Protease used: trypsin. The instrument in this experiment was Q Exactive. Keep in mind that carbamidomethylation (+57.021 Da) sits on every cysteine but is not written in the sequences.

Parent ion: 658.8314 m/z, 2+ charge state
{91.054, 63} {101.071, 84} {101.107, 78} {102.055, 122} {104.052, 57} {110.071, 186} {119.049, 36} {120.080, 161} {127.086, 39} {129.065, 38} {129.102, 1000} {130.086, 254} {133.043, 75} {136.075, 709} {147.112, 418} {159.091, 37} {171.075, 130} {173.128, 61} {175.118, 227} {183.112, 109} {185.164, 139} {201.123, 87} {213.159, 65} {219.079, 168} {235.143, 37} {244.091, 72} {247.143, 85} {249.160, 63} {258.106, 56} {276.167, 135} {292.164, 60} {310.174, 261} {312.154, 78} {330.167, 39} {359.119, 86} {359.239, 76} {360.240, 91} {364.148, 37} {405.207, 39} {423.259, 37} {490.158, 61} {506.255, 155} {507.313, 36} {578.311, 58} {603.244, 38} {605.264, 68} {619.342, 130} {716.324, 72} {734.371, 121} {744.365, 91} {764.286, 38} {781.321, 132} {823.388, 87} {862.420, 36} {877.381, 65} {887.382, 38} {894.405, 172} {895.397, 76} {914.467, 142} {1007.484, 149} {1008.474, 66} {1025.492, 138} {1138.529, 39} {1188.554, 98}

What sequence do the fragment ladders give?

Charge 2+ and m/z 658.8314 put the neutral mass of the precursor at 1315.648 Da.

y ladder from the C-terminus, baseline water + proton = 19.018:
y1 147.112: +128.094 = K
y2 310.174: +163.062 = Y
y3 423.259: +113.085 = L/I
y ion 1025.492: +602.233 = a gap (residues unknown)
y ion 1188.554: +163.062 = Y
What is left from the last y ion to MH+: 128.10 = K

The b ions, taken from the N-terminus, build up from a proton (1.007):
b2 292.164: +291.157 = maybe K + Y; order not shown
b ion 781.321: +489.157 = a gap (residues unknown)
b ion 894.405: +113.084 = L/I
b ion 1007.484: +113.079 = L/I
Last b ion to whole peptide (MH+, less water): 291.16 = maybe K + Y; order not shown

Partial sequence: KY{489.157}LLYK. I and L are not distinguished.

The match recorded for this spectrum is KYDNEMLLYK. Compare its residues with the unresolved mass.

489.157 = DNEM (calculated 489.153)
Total: 1315.648 Da calculated, 1315.648 Da from the precursor.

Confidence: 0.99
Fragment ions:
ion	m/z
a1	101.107
immonium E	102.055
immonium M	104.052
y1-H2O	129.102
y1-NH3	130.086
immonium Y	136.075
y1	147.112
b2	292.164
y2	310.174
int(DNE)	359.119
y3	423.259
int(DNEM)	490.158
b6-NH3	764.286
b6	781.321
b7-NH3	877.381
b7	894.405
b8	1007.484
y8-NH3	1008.474
y8	1025.492
y9	1188.554